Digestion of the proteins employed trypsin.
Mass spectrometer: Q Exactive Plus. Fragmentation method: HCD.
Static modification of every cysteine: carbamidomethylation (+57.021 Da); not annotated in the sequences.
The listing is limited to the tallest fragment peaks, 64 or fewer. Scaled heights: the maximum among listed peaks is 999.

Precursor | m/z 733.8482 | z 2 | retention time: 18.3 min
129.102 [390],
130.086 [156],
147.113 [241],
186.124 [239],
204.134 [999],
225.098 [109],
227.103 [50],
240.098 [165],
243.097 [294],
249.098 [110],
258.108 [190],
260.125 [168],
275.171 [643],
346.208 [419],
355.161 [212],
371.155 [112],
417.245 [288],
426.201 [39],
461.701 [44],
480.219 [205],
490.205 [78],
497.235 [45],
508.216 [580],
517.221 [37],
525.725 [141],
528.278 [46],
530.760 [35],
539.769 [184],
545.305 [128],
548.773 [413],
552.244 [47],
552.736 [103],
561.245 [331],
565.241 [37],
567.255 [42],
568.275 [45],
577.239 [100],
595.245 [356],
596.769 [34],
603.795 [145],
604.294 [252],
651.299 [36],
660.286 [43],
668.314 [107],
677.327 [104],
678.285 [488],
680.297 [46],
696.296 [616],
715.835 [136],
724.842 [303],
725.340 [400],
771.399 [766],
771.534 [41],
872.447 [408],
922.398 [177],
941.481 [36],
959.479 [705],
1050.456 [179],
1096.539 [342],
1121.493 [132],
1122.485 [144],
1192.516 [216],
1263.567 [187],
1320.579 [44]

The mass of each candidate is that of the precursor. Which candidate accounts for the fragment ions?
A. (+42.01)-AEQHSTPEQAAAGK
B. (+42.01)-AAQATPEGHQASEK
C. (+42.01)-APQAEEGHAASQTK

A, which is (+42.01)-AEQHSTPEQAAAGK.

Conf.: confident, 99%
Assignments: 147.113 y1, 204.134 y2, 275.171 y3, 346.208 y4, 417.245 y5, 545.305 y6, 771.399 y8, 872.447 y9, 959.479 y10, 1096.539 y11, 548.773 y11 2+, 677.327 y13 2+, 243.097 b2, 371.155 b3, 508.216 b4, 595.245 b5, 696.296 b6, 922.398 b8, 461.701 b8 2+, 1050.456 b9, 525.725 b9 2+, 1121.493 b10, 561.245 b10 2+, 1192.516 b11, 596.769 b11 2+, 1263.567 b12, 1320.579 b13, 129.102 y1-H2O, 130.086 y1-NH3, 186.124 y2-H2O, 528.278 y6-NH3, 941.481 y10-H2O, 539.769 y11-H2O 2+, 603.795 y12-H2O 2+, 604.294 y12-NH3 2+, 668.314 y13-H2O 2+, 490.205 b4-H2O, 577.239 b5-H2O, 678.285 b6-H2O, 517.221 b9-NH3 2+, 552.244 b10-H2O 2+, 552.736 b10-NH3 2+, 480.219 a4, 567.255 a5, 724.842 p-H2O 2+, 725.340 p-NH3 2+, 225.098 internal HS, 227.103 internal PE, 240.098 internal EQ-H2O, 258.108 internal EQ, 355.161 internal PEQ, 426.201 internal PEQA, 497.235 internal PEQAA, 568.275 internal PEQAAA